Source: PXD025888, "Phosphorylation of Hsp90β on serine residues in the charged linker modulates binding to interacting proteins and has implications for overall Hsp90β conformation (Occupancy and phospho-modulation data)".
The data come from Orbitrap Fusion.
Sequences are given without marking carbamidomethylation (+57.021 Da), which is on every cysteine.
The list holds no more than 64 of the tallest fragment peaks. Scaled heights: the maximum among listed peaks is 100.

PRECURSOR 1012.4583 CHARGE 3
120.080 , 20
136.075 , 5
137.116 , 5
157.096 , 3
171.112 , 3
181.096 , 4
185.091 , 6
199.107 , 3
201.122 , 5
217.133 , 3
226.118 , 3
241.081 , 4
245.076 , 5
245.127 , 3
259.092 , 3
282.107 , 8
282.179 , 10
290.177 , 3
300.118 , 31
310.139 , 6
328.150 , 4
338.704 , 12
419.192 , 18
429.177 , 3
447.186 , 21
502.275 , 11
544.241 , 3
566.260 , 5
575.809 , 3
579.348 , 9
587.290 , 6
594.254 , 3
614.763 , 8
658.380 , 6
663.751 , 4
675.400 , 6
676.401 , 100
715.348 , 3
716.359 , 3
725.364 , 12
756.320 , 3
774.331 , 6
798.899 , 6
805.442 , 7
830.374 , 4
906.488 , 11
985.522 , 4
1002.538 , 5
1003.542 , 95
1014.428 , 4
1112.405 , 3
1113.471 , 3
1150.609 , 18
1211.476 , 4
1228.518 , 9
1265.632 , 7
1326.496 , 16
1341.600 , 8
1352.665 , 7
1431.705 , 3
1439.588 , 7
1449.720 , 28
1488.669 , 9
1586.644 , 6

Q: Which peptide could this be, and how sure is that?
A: K(+8)TSFDQDS(ph)DVDIFPSDFPTEPPSLPR(+10) (prob. 99%)

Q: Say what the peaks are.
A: 120.080 = F immonium; 157.096 = internal-PS-CO; 171.112 = internal-PT-CO; 181.096 = internal-PT-H2O; 185.091 = internal-PS; 199.107 = internal-PT; 201.122 = internal-SL; 217.133 = internal-FP-CO; 245.127 = internal-FP; 282.107 = internal-PSD-H2O; 282.179 = y2; 290.177 = y5^2; 300.118 = internal-PSD; 310.139 = internal-PTE-H2O; 328.150 = internal-PTE; 338.704 = y6^2; 447.186 = internal-FPSD; 502.275 = y9^2; 544.241 = internal-PSDFP; 575.809 = y10^2; 579.348 = y5; 587.290 = b5; 614.763 = b11-H3PO4^2; 663.751 = b11^2; 676.401 = y6; 715.348 = b6; 716.359 = y13-H2O^2; 725.364 = y13^2; 798.899 = y14^2; 805.442 = y7; 830.374 = b7; 906.488 = y8; 985.522 = y9-H2O; 1003.542 = y9; 1014.428 = b9-H3PO4; 1112.405 = b9; 1150.609 = y10; 1211.476 = b10; 1228.518 = b11-H3PO4; 1265.632 = y11; 1326.496 = b11; 1341.600 = b12-H3PO4; 1352.665 = y12; 1431.705 = y13-H2O; 1439.588 = b12; 1449.720 = y13; 1488.669 = b13-H3PO4; 1586.644 = b13